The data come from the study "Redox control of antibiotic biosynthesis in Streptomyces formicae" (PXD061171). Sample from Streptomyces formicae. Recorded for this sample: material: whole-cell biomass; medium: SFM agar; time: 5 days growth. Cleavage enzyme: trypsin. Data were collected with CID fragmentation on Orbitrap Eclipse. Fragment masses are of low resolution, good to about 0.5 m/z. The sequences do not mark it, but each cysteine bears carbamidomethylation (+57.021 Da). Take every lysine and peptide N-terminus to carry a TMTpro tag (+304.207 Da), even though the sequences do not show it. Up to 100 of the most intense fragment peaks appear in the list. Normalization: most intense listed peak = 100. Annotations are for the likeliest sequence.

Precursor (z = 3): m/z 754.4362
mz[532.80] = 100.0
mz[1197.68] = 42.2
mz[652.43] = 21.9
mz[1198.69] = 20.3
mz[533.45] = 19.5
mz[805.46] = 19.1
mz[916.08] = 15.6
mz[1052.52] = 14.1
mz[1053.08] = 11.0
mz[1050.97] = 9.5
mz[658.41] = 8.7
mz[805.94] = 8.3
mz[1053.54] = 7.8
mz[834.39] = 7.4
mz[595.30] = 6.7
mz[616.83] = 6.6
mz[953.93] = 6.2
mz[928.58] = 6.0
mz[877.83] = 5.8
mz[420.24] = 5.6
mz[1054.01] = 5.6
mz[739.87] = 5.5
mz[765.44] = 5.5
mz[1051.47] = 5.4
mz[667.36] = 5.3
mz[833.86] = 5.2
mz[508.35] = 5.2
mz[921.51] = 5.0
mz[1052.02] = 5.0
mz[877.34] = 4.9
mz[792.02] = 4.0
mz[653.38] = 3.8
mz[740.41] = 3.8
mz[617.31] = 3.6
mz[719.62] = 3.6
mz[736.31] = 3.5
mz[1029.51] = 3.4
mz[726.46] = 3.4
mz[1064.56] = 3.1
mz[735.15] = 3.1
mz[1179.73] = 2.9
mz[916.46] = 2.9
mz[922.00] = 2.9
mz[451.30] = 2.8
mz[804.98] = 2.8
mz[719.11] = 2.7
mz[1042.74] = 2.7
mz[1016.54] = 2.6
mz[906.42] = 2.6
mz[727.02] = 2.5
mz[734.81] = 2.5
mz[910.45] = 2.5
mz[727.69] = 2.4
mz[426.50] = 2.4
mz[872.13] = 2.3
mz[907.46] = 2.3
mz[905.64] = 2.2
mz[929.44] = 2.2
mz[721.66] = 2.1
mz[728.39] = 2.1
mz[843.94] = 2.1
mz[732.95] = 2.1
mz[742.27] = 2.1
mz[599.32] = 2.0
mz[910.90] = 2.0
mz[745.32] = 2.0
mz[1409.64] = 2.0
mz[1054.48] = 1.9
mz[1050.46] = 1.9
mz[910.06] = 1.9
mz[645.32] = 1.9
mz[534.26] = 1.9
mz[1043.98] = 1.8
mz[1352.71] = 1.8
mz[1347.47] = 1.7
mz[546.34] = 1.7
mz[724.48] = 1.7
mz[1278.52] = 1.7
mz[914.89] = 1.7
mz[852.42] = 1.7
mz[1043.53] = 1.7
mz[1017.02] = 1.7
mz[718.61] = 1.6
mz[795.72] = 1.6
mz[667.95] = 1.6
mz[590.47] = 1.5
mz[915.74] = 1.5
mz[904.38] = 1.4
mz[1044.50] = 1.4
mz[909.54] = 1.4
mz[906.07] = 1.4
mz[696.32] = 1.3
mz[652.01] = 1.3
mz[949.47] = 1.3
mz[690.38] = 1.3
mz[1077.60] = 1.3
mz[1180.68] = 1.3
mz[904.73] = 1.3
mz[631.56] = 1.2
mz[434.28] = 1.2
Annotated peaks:
451.30	y1 +K
508.35	y2 +G
595.30	y3 +S
652.43	y4 +G
765.44	y5 +I
928.58	y6 +Y
1029.51	y7 +T
1197.68	y9 +PA
599.32	y9++
420.24	b1 +D
1064.56	b4 +KPD
532.80	b4++
616.83	b6++ +PA
667.36	b7++ +T
805.46	b9++ +YI
658.41	b7-H2O++
653.38	y4 iso1
929.44	y6 iso1
1198.69	y9 iso1
Likeliest peptide: DKPDPATYIGSGK
ID confidence: 99%
Share of listed intensity explained: 50% | Bond coverage: 9 of 12 | Organism: Streptomyces formicae | Stretches of unproven order: K2-D4, P5-A6